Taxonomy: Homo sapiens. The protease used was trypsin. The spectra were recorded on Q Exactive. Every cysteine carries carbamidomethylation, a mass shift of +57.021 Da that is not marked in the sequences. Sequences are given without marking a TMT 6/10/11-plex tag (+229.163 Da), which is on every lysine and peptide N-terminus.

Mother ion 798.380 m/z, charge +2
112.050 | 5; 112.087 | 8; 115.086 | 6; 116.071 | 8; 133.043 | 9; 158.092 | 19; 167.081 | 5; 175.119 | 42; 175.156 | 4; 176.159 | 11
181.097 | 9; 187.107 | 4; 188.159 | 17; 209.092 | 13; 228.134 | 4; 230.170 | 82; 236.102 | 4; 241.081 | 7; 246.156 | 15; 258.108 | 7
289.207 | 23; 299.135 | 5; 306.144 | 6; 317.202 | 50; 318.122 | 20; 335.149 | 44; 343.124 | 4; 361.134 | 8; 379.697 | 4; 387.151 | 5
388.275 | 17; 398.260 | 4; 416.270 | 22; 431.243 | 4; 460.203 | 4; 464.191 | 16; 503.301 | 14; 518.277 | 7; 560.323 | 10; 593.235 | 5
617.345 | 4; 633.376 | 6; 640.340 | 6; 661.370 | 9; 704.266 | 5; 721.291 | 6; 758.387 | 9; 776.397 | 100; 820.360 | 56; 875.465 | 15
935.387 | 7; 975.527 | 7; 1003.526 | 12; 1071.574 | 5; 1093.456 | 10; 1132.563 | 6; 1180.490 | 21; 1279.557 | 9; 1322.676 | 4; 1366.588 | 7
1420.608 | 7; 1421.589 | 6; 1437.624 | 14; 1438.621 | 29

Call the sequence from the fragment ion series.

The precursor's neutral mass is 1594.745 Da, given m/z 798.380 and charge 2+.

y ladder from the C-terminus, baseline water + proton = 19.018:
y1 175.119: +156.101 = R
y2 335.149: +160.030 = C(+57.02)
y3 464.191: +129.042 = E
y4 593.235: +129.044 = E
y5 721.291: +128.056 = Q
y6 820.360: +99.069 = V
y7 935.387: +115.027 = D
y9 1093.456: +158.069 = a gap that may be A + S, or G + T (this step gives no order)
y10 1180.490: +87.034 = S
y11 1279.557: +99.067 = V
Whole peptide (MH+) minus the last y ion: 316.20 = S with the terminal +229.16

b series from the N-terminal end, starting value H+ (1.007):
b1 317.202: +316.195 = S with the terminal +229.16
b2 416.270: +99.068 = V
b3 503.301: +87.031 = S
b4 560.323: +57.022 = G
b5 661.370: +101.047 = T
b6 776.397: +115.027 = D
b7 875.465: +99.068 = V
b8 1003.526: +128.061 = Q
b9 1132.563: +129.037 = E
Between the last b ion and the whole peptide (MH+ - H2O): 445.18 = a stretch of undetermined residues

Matched to SVSGTDVQEECR, 1594.746 Da calc.

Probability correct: 0.99
Annotated peaks:
175.119 y1
335.149 y2
464.191 y3
593.235 y4
721.291 y5
820.360 y6
935.387 y7
1093.456 y9
1180.490 y10
1279.557 y11
317.202 b1
416.270 b2
503.301 b3
560.323 b4
661.370 b5
776.397 b6
875.465 b7
1003.526 b8
1132.563 b9
158.092 y1-NH3
318.122 y2-NH3
704.266 y5-NH3
398.260 b2-H2O
758.387 b6-H2O
289.207 a1
388.275 a2
633.376 a5
975.527 a8
187.107 VS internal
228.134 VQ internal
258.108 QE internal
361.134 SGTD internal
387.151 QEE internal
112.087 immonium R-NH3
133.043 immonium C(cam)
230.170 cleaved tag